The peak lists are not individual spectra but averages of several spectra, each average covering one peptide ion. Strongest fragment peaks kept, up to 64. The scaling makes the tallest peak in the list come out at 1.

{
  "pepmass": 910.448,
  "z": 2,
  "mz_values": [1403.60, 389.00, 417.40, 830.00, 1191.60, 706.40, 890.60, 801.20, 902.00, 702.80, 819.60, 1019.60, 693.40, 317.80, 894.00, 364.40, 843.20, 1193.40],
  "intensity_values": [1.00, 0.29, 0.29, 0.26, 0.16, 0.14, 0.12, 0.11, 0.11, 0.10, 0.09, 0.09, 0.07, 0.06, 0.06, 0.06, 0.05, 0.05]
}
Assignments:
- 364.40: y3
- 417.40: b4
- 693.40: y13-H2O++
- 702.80: y13++
- 706.40: y6
- 801.20: b8
- 819.60: y7
- 890.60: y8
- 1019.60: y9
- 1191.60: y11
- 1403.60: y13
Sequence: YPGVPDTAEAITQLGC[+57.0215]K (0.99)
PTMs: carbamidomethylation on C16 | Elemental formula: C79H126N20O27S | Calculated monoisotopic mass: 1818.8822 Da | Intensity explained: 72% | Stretches of unproven order: Y1-V4, P5-D6, T7-A8, T12-L14, G15-K17

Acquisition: This one is from Danio rerio. These are CID spectra. Fragment masses are of low resolution, good to about 0.5 m/z.